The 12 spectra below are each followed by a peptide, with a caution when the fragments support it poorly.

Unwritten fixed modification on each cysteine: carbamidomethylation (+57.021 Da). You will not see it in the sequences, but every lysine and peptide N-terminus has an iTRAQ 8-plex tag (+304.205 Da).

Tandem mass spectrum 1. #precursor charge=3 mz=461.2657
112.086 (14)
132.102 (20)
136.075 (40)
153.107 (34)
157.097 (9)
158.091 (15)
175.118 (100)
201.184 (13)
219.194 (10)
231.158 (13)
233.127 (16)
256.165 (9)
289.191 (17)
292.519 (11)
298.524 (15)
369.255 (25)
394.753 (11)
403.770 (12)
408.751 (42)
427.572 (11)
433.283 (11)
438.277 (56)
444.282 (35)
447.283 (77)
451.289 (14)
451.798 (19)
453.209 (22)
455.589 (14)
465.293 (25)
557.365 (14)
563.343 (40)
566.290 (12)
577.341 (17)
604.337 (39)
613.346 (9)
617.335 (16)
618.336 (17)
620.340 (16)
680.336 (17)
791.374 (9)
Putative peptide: RLQNLYDR
Confidence: very high
Other contenders: none
PTMs: only the fixed ones | Elemental formula: C53[13C]7H100N19[15N]O17 | Calculated mass: 1380.7781 Da | Cleavages seen: 5 of 7 | From protein: 40S ribosomal protein S6 (PHATR_18559, B5Y4X4)
Matched peaks: Imm-R-NH3 (112.09) | Imm-Y (136.08) | y1-NH3 (158.09) | y1 (175.12) | b1++ (231.16) | b4++ (408.75) | y3 (453.21) | prec-NH3+++ (455.59) | b5++ (465.29) | b2-NH3 (557.37) | y4 (566.29) | b7++ (604.34) | y5 (680.34)

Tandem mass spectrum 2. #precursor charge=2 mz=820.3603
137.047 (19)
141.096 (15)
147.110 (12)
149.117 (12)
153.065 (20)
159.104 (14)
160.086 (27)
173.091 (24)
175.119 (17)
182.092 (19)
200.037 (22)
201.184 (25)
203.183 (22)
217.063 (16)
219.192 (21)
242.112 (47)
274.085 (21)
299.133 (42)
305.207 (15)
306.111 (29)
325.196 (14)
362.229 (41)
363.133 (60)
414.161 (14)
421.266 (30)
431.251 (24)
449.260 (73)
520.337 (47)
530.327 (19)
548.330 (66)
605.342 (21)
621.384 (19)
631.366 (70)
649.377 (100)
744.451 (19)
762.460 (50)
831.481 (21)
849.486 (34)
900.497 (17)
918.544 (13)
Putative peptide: GSVTLSSQDGS[+79.9663]M[+15.9949]A
Confidence: moderate
Other contenders: GSVTLSS[+79.9663]QDGSM[+15.9949]A - very low
The fragments leave the site open.
From protein: Uncharacterized protein (PHATRDRAFT_bd1649, B7S406)
Matched peaks (best match): y2-CH4SO (173.09) | tag ion (305.21) | y3-H3PO4 (306.11) | b1 (362.23) | y4-H3PO4 (363.13) | a2 (421.27) | b2-H2O (431.25) | b2 (449.26) | a3 (520.34) | b3-H2O (530.33) | b3 (548.33) | a4 (621.38) | b4-H2O (631.37) | b4 (649.38) | b5-H2O (744.45) | b5 (762.46) | b6-H2O (831.48) | b6 (849.49)

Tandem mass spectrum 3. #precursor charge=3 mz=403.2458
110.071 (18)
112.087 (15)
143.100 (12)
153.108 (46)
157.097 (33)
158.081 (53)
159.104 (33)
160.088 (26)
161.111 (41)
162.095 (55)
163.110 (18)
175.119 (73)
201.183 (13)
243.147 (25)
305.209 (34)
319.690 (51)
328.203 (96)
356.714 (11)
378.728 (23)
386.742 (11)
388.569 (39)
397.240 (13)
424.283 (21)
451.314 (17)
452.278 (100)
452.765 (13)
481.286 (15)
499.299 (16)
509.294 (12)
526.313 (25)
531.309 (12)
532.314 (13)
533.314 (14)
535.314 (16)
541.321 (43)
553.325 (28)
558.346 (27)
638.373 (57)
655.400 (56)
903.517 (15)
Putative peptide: FTPGGIRR
Confidence: very high
Other contenders: none
PTMs: only the fixed ones | Elemental formula: C47[13C]7H90N17[15N]O13 | Calculated mass: 1206.7140 Da | Cleavages seen: 4 of 7 | From protein: VOC domain-containing protein (PHATR_46728, B5Y3L3)
Matched peaks: Imm-R-NH3 (112.09) | y1 (175.12) | y6-NH3++ (319.69) | y6++ (328.20) | y7++ (378.73) | prec-H2O+++ (397.24) | a1 (424.28) | b1 (452.28) | internal PGGIR (481.29) | b2-H2O (535.31) | y5-NH3 (541.32) | b2 (553.33) | y5 (558.35) | y6-NH3 (638.37) | y6 (655.40)

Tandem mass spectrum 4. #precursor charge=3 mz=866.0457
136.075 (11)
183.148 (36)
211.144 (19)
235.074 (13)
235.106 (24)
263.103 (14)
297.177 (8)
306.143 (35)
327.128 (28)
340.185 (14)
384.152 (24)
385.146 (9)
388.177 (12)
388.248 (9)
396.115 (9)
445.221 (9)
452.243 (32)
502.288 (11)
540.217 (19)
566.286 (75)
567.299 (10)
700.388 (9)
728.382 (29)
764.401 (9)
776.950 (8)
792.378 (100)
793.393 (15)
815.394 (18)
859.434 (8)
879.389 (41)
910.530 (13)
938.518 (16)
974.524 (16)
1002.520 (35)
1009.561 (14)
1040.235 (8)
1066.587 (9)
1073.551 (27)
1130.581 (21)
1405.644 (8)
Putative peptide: M[+15.9949]NPEPIAGPNDYPLESM[+15.9949]AS[+79.9663]F
Confidence: high
Other contenders: M[+15.9949]NPEPIAGPNDYPLES[+79.9663]M[+15.9949]ASF - very low
The fragments leave the site open.
PTMs: oxidation on M1, oxidation on M17 and phosphorylation on S19 | Elemental formula: C103[13C]7H167N25[15N]O40PS2 | Calculated mass: 2595.1217 Da | Cleavages seen: 6 of 19 | From protein: Uncharacterized protein (PHATRDRAFT_45037, B7FW91)
Matched peaks (best match): Imm-Y (136.08) | internal PI-CO (183.15) | internal PI (211.14) | internal SM[+15.9949] (235.07) | y2-H3PO4 (235.11) | y3-H3PO4 (306.14) | internal PND (327.13) | internal EPI (340.19) | b1 (452.24) | b2-CH4SO (502.29) | b2 (566.29) | b4-CH4SO (728.38) | b4 (792.38) | y8-H3PO4 (879.39) | b6-CH4SO (938.52) | a6 (974.52) | b6 (1002.52) | b7 (1073.55) | b8 (1130.58)

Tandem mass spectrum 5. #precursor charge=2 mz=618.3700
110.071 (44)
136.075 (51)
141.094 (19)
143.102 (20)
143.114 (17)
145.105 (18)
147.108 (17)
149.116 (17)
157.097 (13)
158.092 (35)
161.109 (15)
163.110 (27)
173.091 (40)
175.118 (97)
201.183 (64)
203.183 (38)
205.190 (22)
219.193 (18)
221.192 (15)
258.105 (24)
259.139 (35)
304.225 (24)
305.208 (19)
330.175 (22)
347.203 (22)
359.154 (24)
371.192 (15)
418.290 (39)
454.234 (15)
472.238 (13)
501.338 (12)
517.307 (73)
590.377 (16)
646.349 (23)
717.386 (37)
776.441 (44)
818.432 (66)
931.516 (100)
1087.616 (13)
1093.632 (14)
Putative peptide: LTAEGIATR
Confidence: very high
Other contenders: none
PTMs: only the fixed ones | Elemental formula: C46[13C]7H94N15[15N]O17 | Calculated mass: 1234.7188 Da | Cleavages seen: 7 of 8 | From protein: transketolase (PHATRDRAFT_29260, B7G5R3)
Matched peaks: y1-NH3 (158.09) | internal TA (173.09) | y1 (175.12) | internal AEG (258.11) | y2-NH3 (259.14) | y3-NH3 (330.18) | y3 (347.20) | internal TAEG (359.15) | internal AEGI (371.19) | b1 (418.29) | y5 (517.31) | b3 (590.38) | y6 (646.35) | y7 (717.39) | b5 (776.44) | y8 (818.43)

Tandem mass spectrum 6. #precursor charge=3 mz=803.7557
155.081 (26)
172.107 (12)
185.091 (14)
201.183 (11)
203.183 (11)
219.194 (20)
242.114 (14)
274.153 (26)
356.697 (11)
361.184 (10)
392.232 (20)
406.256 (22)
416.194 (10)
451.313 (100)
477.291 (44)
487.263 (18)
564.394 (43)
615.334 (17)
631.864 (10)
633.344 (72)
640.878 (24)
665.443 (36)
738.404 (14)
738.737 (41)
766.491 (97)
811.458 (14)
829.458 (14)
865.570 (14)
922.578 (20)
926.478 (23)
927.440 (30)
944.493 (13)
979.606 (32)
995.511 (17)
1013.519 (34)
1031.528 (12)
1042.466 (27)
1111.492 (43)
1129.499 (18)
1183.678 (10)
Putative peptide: TASS[+79.9663]PVDSPGFGGVTTLK
Confidence: high
Other contenders: TAS[+79.9663]SPVDSPGFGGVTTLK - very low
The fragments leave the site open.
PTMs: phosphorylation on S4 | Elemental formula: C89[13C]14H170N25[15N]2O36P | Calculated mass: 2408.2450 Da | Cleavages seen: 12 of 17 | From protein: Nuclear pore complex protein Nup153 (PHATRDRAFT_43752, B7FTC3)
Matched peaks (best match): internal PG (155.08) | internal SP (185.09) | internal FGGV (361.18) | b1 (406.26) | y1 (451.31) | b2 (477.29) | y2 (564.39) | y10-H2O++ (631.86) | b4-H3PO4 (633.34) | y10++ (640.88) | y3 (665.44) | y4 (766.49) | b6-H3PO4 (829.46) | y6 (922.58) | b6 (927.44) | b7-H3PO4 (944.49) | y7 (979.61) | b8-H3PO4 (1031.53) | b7 (1042.47) | b8-H2O (1111.49) | b8 (1129.50) | y9 (1183.68)

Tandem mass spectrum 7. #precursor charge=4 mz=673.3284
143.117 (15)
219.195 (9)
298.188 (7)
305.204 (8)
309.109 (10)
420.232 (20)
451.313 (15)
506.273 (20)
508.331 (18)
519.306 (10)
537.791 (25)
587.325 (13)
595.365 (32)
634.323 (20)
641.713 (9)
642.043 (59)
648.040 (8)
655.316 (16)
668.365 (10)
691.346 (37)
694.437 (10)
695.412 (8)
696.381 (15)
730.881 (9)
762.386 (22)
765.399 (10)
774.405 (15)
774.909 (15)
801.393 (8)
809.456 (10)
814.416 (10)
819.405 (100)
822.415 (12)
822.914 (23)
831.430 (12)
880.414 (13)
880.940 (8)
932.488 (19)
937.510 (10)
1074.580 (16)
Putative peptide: DVNGAGINSS[+79.9663]FAVHQDVSGK
Confidence: moderate
Other contenders: DVNGAGINS[+79.9663]SFAVHQDVSGK - very low
The fragments leave the site open.
Matched peaks (best match): y3++ (298.19) | b1 (420.23) | y1 (451.31) | y2 (508.33) | b2 (519.31) | y7++ (537.79) | y8++ (587.33) | y3 (595.37) | y4 (694.44) | y10++ (696.38) | y11-H3PO4++ (730.88) | y12-H3PO4++ (774.41) | y12-H3PO4++ M+1 (774.91) | b6-NH3 (801.39) | y5 (809.46) | y13-H3PO4++ (831.43) | y13++ (880.41) | y6 (937.51) | y7 (1074.58)

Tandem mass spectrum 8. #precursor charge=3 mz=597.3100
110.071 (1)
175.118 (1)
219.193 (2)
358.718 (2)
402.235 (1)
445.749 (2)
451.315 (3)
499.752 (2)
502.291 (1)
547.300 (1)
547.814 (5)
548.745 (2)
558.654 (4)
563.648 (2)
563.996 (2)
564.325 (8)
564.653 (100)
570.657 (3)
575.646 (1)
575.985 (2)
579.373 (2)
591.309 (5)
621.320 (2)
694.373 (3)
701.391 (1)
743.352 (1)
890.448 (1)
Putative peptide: SVS[+79.9663]ELSSHQK
Confidence: low
Other contenders: S[+79.9663]VSELSSHQK - low
The fragments leave the site open.
From protein: Uncharacterized protein (PTTT1_LOCUS10395, A0A8J9S234)
Matched peaks (best match): Imm-H (110.07) | y3++ (358.72) | y4++ (402.24) | y5++ (445.75) | y1 (451.32) | y6++ (502.29) | prec-H3PO4+++ (564.65) | y2 (579.37) | prec-H2O+++ (591.31) | b9-H3PO4++ (621.32)

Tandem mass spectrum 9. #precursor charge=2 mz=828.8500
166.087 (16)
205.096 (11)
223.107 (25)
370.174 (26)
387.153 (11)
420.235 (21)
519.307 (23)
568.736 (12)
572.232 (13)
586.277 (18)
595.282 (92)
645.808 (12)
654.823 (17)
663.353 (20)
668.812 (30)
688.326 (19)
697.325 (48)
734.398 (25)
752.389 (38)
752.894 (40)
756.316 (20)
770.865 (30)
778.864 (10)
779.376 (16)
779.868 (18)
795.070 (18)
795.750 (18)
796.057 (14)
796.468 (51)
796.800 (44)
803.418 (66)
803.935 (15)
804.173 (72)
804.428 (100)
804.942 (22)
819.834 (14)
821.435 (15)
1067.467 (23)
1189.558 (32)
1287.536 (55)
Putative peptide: DVGSAS[+79.9663]PSSDFGF
Confidence: high
Other contenders: none
PTMs: phosphorylation on S6 | Elemental formula: C62[13C]7H102N16[15N]O28P | Calculated mass: 1655.7023 Da | Cleavages seen: 9 of 12 | From protein: Uncharacterized protein (PHATRDRAFT_44399, B7FTY9)
Matched peaks: y1 (166.09) | y2-H2O (205.10) | y2 (223.11) | y3 (370.17) | b1 (420.24) | b2 (519.31) | y5 (572.23) | b4 (663.35) | b5 (734.40) | y7 (756.32) | prec-H3PO4++ (779.87) | b6-H3PO4 (803.42) | b8-H2O (1067.47) | b10-H3PO4 (1189.56) | b10 (1287.54)

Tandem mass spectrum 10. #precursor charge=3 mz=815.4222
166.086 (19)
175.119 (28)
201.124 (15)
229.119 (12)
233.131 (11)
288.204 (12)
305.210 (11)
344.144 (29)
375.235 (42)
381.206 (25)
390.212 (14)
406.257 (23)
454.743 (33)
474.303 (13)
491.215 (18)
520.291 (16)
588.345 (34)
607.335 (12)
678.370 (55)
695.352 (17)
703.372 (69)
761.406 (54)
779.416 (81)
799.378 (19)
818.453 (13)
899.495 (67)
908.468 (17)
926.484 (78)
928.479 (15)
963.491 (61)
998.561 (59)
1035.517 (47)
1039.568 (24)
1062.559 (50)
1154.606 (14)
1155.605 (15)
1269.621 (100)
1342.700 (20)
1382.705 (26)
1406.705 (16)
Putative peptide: TGSGATFLDDIVM[+15.9949]LDNVSLR
Confidence: very high
Other contenders: none
PTMs: oxidation on M13 | Elemental formula: C98[13C]7H174N27[15N]O36S | Calculated mass: 2443.2571 Da | Cleavages seen: 16 of 19 | From protein: AMP-dependent synthetase/ligase domain-containing protein (PTTT1_LOCUS19105, A0A8J9S5J4)
Matched peaks: y1 (175.12) | internal SL (201.12) | internal LD (229.12) | y2 (288.20) | tag ion (305.21) | internal LDD (344.14) | y3 (375.24) | b1 (406.26) | y4 (474.30) | internal FLDD (491.22) | y5 (588.35) | b4 (607.34) | b5 (678.37) | y6 (703.37) | b6-H2O (761.41) | b6 (779.42) | y8-CH4SO (899.50) | b7-H2O (908.47) | b7 (926.48) | y8 (963.49) | y9-CH4SO (998.56) | b8 (1039.57) | y9 (1062.56) | b9 (1154.61) | b9 M+1 (1155.61) | b10 (1269.62) | b11 (1382.71)

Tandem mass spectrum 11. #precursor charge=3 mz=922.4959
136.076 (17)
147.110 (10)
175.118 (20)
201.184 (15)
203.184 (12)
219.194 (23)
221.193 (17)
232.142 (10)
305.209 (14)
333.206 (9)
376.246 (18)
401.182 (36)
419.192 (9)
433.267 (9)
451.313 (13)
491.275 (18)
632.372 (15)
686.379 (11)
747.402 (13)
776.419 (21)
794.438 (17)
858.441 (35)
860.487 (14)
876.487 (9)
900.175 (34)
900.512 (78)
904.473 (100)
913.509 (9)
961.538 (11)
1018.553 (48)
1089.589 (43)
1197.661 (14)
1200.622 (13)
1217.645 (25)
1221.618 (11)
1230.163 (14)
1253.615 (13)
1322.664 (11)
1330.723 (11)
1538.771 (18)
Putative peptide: QNTQQPGYTLLQAGTLDSTIVGR
Confidence: very high
Other contenders: none
PTMs: only the fixed ones | Elemental formula: C112[13C]7H197N34[15N]O40 | Calculated mass: 2764.4662 Da | Cleavages seen: 15 of 22 | From protein: Regulator of chromosome condensation (PHATRDRAFT_50520, B7GED0)
Matched peaks: Imm-Y (136.08) | y1 (175.12) | y2 (232.14) | internal PGYT (419.19) | b1 (433.27) | y6 (632.37) | y7 (747.40) | b4 (776.42) | y8 (860.49) | a5 (876.49) | b5 (904.47) | y9 (961.54) | y10 (1018.55) | y11 (1089.59) | y12-NH3 (1200.62) | y12 (1217.65) | b8 (1221.62) | b9 (1322.66) | y13 (1330.72)

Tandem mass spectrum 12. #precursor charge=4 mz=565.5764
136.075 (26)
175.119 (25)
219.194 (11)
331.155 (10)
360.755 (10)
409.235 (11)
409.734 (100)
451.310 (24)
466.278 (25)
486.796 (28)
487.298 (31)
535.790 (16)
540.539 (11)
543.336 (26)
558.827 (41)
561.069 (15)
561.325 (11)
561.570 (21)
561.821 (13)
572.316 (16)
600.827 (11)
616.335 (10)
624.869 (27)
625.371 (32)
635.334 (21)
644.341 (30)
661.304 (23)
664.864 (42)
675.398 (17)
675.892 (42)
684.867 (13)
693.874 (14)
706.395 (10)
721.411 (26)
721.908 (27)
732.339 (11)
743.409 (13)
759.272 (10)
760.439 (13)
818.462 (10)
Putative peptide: RIEDIPDGSVIGTASLRR
Confidence: very high
Other contenders: none
PTMs: only the fixed ones | Elemental formula: C89[13C]7H167N30[15N]O31 | Calculated mass: 2258.2649 Da | Cleavages seen: 9 of 17 | From protein: Porphobilinogen deaminase, chloroplastic (PTTT1_LOCUS54484, A0A8J9TGU4)
Matched peaks: y1 (175.12) | b4++ (409.73) | b5++ (466.28) | y9++ (486.80) | y9++ M+1 (487.30) | y11++ (558.83) | prec-H2O++++ (561.07) | prec-H2O++++ M+1 (561.33) | b7++ (572.32) | b8++ (600.83) | y12++ (616.34) | b9-H2O++ (635.33) | b9++ (644.34) | y13++ (664.86) | b10-H2O++ (684.87) | b10++ (693.87) | y14++ (721.41) | y14++ M+1 (721.91) | y7-NH3 (743.41) | y7 (760.44) | b4 (818.46)

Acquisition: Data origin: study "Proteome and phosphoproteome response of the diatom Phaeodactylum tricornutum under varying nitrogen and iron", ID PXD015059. Sample organism: Phaeodactylum tricornutum. Protein digestion was performed with trypsin. Mass spectrometer used: LTQ Orbitrap Velos.